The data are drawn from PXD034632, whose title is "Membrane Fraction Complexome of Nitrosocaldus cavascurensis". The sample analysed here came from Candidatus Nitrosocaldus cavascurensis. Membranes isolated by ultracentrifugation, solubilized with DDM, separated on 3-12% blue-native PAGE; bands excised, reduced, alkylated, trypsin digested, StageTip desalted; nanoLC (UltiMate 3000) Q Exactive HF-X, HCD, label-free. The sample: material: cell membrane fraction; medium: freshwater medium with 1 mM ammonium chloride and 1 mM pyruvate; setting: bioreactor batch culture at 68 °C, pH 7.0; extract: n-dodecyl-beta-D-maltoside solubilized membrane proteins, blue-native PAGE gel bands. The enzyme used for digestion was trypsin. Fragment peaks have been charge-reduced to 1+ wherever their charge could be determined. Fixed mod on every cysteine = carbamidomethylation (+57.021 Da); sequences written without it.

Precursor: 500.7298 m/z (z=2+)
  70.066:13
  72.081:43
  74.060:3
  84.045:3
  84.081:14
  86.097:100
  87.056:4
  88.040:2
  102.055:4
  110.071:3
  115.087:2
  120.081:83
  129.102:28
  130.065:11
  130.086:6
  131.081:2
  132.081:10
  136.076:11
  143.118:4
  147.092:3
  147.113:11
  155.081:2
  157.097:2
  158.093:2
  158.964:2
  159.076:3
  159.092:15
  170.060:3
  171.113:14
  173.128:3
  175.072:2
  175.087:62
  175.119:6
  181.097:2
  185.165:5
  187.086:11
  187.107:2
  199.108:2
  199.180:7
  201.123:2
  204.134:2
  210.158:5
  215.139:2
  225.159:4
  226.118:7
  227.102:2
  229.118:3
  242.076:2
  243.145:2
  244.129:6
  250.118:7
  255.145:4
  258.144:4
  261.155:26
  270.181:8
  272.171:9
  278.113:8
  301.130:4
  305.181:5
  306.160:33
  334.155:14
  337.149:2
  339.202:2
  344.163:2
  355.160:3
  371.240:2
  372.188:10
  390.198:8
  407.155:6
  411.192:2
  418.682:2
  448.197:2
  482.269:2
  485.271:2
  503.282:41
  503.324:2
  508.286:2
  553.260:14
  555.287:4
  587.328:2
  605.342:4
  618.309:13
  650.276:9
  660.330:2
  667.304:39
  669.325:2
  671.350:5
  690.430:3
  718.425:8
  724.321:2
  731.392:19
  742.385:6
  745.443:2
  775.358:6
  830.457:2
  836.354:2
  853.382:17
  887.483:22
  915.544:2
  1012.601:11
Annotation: 147.113 -> y_1 +K, 261.155 -> y_2 +N, 390.198 -> y_3 +E, 553.260 -> y_4 +Y, 667.304 -> y_5 +N, 853.382 -> y_6 +W, 334.155 -> b_2 +FW, 448.197 -> b_3 +N, 129.102 -> y_1-H2O, 130.086 -> y_1-NH3, 243.145 -> y_2-H2O, 244.129 -> y_2-NH3, 372.188 -> y_3-H2O, 650.276 -> y_5-NH3, 836.354 -> y_6-NH3, 418.682 -> y_6-NH3²⁺, 306.160 -> a_2, 407.155 -> int NYE, 84.045 -> Imm-E-H2O, 84.081 -> Imm-K-NH3, 87.056 -> Imm-N, 102.055 -> Imm-E, 120.081 -> Imm-F, 136.076 -> Imm-Y, 159.092 -> Imm-W
Putative peptide: FWNYENK
Confidence: 99%
Modifications: none
Molecular formula: C48H61N11O13
Error: +0.0 ppm
Share of listed intensity explained: 39%
Cleavages seen: 6 of 6
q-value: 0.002
Cleavage: one end was not made by the enzyme
Stretches of unproven order: none